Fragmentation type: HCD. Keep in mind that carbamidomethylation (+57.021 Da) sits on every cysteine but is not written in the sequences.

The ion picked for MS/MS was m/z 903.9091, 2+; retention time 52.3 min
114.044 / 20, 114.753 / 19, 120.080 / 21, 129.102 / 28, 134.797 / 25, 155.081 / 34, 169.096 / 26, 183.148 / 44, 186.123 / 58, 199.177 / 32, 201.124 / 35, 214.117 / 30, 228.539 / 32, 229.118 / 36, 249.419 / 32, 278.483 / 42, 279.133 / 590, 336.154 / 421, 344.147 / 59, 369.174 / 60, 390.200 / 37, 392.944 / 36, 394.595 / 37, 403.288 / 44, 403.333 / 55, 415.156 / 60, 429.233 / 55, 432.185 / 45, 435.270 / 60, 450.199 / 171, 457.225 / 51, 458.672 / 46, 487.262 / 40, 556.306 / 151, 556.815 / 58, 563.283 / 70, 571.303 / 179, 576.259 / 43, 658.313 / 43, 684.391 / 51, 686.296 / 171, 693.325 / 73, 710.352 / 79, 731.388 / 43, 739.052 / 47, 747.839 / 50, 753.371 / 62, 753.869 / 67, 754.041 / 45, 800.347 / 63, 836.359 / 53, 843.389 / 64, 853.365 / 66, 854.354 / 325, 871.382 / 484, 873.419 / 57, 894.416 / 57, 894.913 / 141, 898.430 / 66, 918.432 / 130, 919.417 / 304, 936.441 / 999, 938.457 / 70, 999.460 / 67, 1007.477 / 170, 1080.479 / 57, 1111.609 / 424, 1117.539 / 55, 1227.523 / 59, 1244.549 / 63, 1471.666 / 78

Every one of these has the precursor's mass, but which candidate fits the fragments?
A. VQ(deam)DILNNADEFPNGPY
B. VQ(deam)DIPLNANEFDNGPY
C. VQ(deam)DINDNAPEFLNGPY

Candidate C, VQ(deam)DINDNAPEFLNGPY. Number of matched b and y ions: 7 for A, 7 for B and 15 for C.

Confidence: 0.99
Matched peaks:
936.441 → y8
279.133 → y2
871.382 → b8
336.154 → y3
854.354 → b8-NH3
919.417 → y8-NH3
686.296 → b6
450.199 → y4
1007.477 → y9
894.913 → p-H2O 2+
918.432 → y8-H2O
710.352 → y6
1471.666 → b13
693.325 → y6-NH3
563.283 → y5
853.365 → b8-H2O
800.347 → b7
1244.549 → b11
415.156 → NDNA internal
1227.523 → b11-NH3
344.147 → b3
429.233 → a4
457.225 → b4
432.185 → y4-H2O
390.200 → EFL internal
229.118 → b2
201.124 → a2
155.081 → GP internal
169.096 → AP internal
120.080 → F immonium